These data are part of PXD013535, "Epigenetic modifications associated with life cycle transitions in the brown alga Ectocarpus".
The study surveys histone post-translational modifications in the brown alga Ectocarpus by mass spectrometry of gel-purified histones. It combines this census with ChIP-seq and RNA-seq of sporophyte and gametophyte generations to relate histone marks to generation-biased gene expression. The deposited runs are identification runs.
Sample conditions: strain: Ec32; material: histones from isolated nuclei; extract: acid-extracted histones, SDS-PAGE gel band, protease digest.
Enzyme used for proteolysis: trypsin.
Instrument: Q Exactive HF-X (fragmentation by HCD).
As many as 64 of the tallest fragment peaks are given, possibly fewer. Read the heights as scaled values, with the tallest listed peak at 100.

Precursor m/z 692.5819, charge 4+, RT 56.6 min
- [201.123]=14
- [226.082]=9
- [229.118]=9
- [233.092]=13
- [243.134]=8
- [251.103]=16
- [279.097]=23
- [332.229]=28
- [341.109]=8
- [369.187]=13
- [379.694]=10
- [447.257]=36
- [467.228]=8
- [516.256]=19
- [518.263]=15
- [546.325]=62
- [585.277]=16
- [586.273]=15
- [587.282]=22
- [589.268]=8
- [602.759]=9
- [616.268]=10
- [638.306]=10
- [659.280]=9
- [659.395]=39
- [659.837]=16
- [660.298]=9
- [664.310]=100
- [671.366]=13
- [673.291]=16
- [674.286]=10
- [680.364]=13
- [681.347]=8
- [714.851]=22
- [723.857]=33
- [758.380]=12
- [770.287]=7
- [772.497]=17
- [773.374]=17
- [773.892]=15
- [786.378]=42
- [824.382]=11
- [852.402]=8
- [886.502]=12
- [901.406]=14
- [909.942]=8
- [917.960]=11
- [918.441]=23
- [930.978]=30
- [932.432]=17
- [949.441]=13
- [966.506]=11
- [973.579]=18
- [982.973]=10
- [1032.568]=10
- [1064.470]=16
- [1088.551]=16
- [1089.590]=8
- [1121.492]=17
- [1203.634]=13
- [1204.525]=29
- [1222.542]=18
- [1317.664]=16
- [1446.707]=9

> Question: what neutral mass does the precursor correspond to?
From (m/z − 1.00728) × 4 we get 2766.298 Da.

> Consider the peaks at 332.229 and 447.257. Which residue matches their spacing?
The step is 115.028; aspartate (D) has residue mass 115.027 and matches it.

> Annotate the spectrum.
201.12  int. TV
229.12  int. VE
251.10  a2
279.10  b2
332.23  y3
447.26  y4
546.33  y5
616.27  b5
673.29  b6
714.85  y13-H2O²⁺
723.86  y13²⁺
758.38  a7
772.50  y7
786.38  b7
909.94  y17²⁺
949.44  b8
1064.47  b9
1121.49  b10
1204.53  b11-H2O
1222.54  b11
1317.66  y12
1446.71  y13

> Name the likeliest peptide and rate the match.
YDTVHGIYDGTVENDDSNLIVDGKK
Confidence: 0.99
Other possibilities: -

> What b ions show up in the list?
b2, b5, b6, b7, b8, b9, b10 and b11.

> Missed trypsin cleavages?
n = 1; after K24.

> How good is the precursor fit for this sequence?
The deviation from the calculated m/z of 692.5819 is 0.0 ppm.

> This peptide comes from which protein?
Glyceraldehyde-3-phosphate dehydrogenase (Esi_0378_0002, D7FZL5), residues 48 to 72.